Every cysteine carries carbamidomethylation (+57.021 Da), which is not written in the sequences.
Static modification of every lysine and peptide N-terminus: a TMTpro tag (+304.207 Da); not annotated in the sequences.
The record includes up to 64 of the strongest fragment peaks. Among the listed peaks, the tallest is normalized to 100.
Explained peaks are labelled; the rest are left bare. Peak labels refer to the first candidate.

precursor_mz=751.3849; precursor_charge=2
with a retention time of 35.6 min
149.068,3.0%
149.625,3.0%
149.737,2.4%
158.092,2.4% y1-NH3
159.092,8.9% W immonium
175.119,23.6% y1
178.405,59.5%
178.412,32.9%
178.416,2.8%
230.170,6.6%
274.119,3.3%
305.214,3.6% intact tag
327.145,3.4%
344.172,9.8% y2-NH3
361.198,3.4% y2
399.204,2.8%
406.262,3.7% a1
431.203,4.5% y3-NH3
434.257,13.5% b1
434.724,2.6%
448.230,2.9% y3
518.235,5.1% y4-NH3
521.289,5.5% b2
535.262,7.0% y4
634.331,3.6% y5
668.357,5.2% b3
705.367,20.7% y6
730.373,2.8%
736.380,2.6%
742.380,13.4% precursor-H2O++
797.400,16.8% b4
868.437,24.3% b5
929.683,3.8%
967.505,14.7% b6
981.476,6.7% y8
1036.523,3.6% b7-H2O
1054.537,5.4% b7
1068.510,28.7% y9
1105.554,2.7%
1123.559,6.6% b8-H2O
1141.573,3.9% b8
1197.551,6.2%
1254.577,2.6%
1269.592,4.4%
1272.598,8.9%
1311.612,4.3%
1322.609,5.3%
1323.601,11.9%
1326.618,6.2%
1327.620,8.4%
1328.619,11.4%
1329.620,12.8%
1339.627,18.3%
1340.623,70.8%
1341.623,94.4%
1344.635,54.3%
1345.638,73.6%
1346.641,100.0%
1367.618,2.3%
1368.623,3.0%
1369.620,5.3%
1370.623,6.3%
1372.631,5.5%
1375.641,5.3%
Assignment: ESFEAVSSWR
Certainty: confident
PTMs: only the fixed ones
Formula: C61[13C]7H101N15[15N]2O21
Calculated monoisotopic mass: 1500.7533 Da
Order not fixed by the main ion series: none

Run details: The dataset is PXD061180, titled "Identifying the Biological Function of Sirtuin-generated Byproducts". The analysed material came from Homo sapiens. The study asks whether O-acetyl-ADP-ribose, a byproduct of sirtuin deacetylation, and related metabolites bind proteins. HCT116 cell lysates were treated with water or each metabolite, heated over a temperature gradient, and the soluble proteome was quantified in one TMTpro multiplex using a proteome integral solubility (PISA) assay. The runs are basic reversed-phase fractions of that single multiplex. Sample conditions: strain: HCT116; material: cell lysate; extract: soluble fraction after 48-58 °C heat gradient; multiplexed treatments: water control, O-acetyl-ADP-ribose, ADP-ribose, nicotinamide, NAD, AMP (1 mM each). The digest was prepared with trypsin. The spectra come from Orbitrap Fusion Lumos, and fragmentation was by HCD.